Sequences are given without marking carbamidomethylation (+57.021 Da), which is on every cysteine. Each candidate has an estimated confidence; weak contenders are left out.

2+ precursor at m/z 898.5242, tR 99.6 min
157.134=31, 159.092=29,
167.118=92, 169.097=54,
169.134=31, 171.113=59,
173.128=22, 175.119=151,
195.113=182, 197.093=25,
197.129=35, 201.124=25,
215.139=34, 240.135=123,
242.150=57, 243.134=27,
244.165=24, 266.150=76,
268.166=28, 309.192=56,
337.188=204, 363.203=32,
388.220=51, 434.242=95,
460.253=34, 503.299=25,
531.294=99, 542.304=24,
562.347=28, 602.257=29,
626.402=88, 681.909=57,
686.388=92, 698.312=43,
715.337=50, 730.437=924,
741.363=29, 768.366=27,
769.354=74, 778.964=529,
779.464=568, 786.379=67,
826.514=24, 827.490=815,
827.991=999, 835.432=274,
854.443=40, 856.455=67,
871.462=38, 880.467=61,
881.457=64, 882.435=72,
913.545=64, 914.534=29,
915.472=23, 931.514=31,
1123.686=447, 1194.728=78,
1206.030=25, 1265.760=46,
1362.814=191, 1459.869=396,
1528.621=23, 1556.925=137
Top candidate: AAPPPPAAPISSIPVAAIR
Estimated confidence: near certain, 99%
Also possible: none
Mods: none | Molecular formula: C83H138N22O22 | Precursor mass error: -1.0 ppm | Matched intensity: 83% | Bonds covered: 11 of 18 | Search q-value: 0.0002 | Protein's organism: Bombyx mori | Observed mass: 1795.034 Da | Residues the ladder does not order: P9-I10, S12-I13, P14-I18
Fragment matches:
y17++ isotope: 827.991
y15++: 730.437
y17++: 827.490
y16++ isotope: 779.464
y16++: 778.964
y11: 1123.686
y15: 1459.869
b4: 337.188
y14: 1362.814
internal-PP: 195.113
y1: 175.119
y16: 1556.925
b3: 240.135
b6: 531.294
b5: 434.242
internal-PP-CO: 167.118
y6: 626.402
y12: 1194.728
internal-APP: 266.150
y9: 913.545
internal-VA: 171.113
y14++: 681.909
internal-VAA: 242.150
a4: 309.192
internal-AP: 169.097
y13: 1265.760
internal-PV: 197.129
internal-PPPPA: 460.253
internal-APPP: 363.203
internal-PV-CO: 169.134
y11++: 562.347
internal-PVA: 268.166
internal-IS: 201.124
a6: 503.299
y8: 826.514
internal-IS-CO: 173.128

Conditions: The material is from Bombyx mori. The proteins underwent trypsin digestion. Acquisition: HCD on Orbitrap Exploris 480.